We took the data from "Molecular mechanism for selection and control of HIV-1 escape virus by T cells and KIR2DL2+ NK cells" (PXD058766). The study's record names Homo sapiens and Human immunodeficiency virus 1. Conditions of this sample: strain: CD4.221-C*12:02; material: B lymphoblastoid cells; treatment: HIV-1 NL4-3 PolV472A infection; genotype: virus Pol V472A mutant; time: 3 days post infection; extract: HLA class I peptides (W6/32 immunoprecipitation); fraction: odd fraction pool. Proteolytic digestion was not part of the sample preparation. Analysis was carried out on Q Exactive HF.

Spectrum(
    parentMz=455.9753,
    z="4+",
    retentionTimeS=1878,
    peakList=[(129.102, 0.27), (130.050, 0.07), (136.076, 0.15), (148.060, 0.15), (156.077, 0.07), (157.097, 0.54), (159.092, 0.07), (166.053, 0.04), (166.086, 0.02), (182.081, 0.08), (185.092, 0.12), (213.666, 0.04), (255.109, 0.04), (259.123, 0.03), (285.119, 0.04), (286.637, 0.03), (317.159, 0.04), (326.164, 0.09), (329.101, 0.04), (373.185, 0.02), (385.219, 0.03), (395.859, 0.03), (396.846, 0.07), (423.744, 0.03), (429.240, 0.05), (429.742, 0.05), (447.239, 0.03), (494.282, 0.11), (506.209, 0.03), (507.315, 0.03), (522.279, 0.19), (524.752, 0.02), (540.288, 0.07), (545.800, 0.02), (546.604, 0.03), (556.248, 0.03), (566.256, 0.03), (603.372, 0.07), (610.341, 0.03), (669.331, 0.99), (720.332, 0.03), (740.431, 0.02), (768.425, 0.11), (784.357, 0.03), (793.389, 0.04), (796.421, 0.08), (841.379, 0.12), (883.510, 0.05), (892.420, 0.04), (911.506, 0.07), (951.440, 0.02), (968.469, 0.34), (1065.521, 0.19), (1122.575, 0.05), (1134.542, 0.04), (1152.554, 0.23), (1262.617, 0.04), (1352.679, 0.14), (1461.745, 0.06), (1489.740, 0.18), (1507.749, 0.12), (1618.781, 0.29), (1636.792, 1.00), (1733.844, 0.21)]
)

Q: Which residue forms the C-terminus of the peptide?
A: Glutamate, E.

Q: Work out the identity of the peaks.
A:
- y1+, 148.060
- y2+, 285.119
- y4+, 556.248
- y5+, 669.331
- y6+, 784.357
- y7+, 841.379
- y14+, 1636.792
- y15+, 1733.844
- b2+, 185.092
- b11+, 1152.554
- y1-H2O+, 130.050
- y5-H2O++, 326.164
- y14-H2O+, 1618.781
- b11-H2O+, 1134.542
- a2+, 157.097
- internal-DIR, 385.219
- internal-IRDH, 522.279
- internal-PRKNGG, 610.341
- imm W, 159.092

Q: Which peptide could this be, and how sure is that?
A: SPPRKNGGWGDIRDHE (high, 98%)

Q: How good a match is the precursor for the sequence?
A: The computed m/z is 455.9751; the error is therefore +0.4 ppm.

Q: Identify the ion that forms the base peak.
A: The signal at m/z 1636.792 is annotated y14+: the last 14 residues (PRKNGGWGDIRDHE), charge 1+.